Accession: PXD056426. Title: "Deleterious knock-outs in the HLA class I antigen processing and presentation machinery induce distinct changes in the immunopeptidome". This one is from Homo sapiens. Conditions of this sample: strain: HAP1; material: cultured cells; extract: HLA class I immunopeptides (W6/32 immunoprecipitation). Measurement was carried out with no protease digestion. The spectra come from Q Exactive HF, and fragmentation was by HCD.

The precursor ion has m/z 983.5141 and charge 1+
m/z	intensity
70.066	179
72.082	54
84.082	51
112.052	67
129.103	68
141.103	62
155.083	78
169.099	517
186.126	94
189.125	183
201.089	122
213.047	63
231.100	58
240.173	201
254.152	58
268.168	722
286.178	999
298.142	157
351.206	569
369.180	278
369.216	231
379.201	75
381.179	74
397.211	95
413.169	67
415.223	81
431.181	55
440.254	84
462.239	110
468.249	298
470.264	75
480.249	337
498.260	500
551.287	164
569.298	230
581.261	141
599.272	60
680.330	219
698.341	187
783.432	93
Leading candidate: AEPAVTEPGL
Reliability: 99%
Theoretical neutral mass: 982.4971 Da
Error: +9.9 ppm
Bond coverage: 7 of 9
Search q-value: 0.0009
Source protein: DNA methyltransferase 1-associated protein 1 (DMAP1, Q9NPF5)
Protein positions: 419-428
Organism: Homo sapiens
Precursor neutral mass: 982.507 Da
Interpreted peaks:
| m/z | ion |
|---|---|
| 189.125 | y2 |
| 286.178 | y3 |
| 415.223 | y4 |
| 783.432 | y8 |
| 201.089 | b2 |
| 298.142 | b3 |
| 369.180 | b4 |
| 468.249 | b5 |
| 569.298 | b6 |
| 698.341 | b7 |
| 268.168 | y3-18 |
| 397.211 | y4-18 |
| 498.260 | y5-18 |
| 551.287 | b6-18 |
| 680.330 | b7-18 |
| 440.254 | a5 |
| 141.103 | int. PA-28 |
| 155.083 | int. PG |
| 169.099 | int. PA |
| 231.100 | int. TE |
| 369.216 | int. PAVT |
| 70.066 | imm P |
| 72.082 | imm V |